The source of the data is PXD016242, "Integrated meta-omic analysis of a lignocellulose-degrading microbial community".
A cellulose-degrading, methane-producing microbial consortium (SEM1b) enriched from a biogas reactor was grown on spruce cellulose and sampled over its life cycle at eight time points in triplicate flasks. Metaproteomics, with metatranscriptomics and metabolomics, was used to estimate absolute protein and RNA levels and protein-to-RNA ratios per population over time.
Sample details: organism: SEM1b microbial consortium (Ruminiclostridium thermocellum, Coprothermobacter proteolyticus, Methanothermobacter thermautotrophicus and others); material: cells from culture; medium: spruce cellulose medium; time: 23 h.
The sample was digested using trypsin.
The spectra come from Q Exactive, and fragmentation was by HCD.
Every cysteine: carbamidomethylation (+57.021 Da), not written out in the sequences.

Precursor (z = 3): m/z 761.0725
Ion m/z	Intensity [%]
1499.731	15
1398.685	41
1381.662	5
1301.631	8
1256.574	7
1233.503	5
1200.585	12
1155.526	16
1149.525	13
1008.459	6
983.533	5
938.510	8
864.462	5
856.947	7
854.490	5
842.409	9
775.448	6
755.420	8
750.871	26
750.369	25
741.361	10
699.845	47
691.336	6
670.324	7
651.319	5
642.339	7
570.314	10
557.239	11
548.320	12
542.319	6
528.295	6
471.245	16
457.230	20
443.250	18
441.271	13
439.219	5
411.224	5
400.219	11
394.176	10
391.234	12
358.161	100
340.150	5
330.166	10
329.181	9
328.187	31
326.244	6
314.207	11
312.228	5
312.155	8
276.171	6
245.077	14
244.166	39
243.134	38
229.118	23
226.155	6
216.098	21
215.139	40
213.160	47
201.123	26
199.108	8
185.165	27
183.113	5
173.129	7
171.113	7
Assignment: IEDLVLVTPTGCEVLNHFPK
Estimated confidence: almost certain, 99%
PTMs: only the fixed ones
Chemical formula: C103H165N25O31S
Monoisotopic mass: 2280.1824 Da
Error: +5.8 ppm
Backbone bonds with an ion: 15 of 19
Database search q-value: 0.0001
Organism: Coprothermobacter proteolyticus
Precursor neutral mass: 2280.196 Da
Residues whose order the peaks leave open: I1-E2, L6-V7, G11-C12, P19-K20
Fragment ions:
- y2, 244.166
- y3, 391.234
- y4, 528.295
- y5, 642.339
- y6, 755.420
- y7, 854.490
- y8, 983.533
- y10, 1200.585
- y11, 1301.631
- y11 2+, 651.319
- y12, 1398.685
- y12 2+, 699.845
- y13, 1499.731
- y13 2+, 750.369
- b2, 243.134
- b3, 358.161
- b4, 471.245
- b5, 570.314
- y2-H2O, 226.155
- y12-NH3, 1381.662
- y12-NH3 2+, 691.336
- y13-H2O 2+, 741.361
- b3-H2O, 340.150
- a2, 215.139
- a3, 330.166
- a4, 443.250
- a5, 542.319
- int. TP-CO, 171.113
- int. VT-CO, 173.129
- int. VT-H2O, 183.113
- int. LV-CO, 185.165
- int. TP, 199.108
- int. VT, 201.123
- int. LV, 213.160
- int. DL, 229.118
- int. ED, 245.077
- int. VLV, 312.228
- int. LVT, 314.207
- int. LVL, 326.244
- int. DLV, 328.187
- int. DLVL, 441.271
- int. EDLV, 457.230
- y13 2+ M+1, 750.871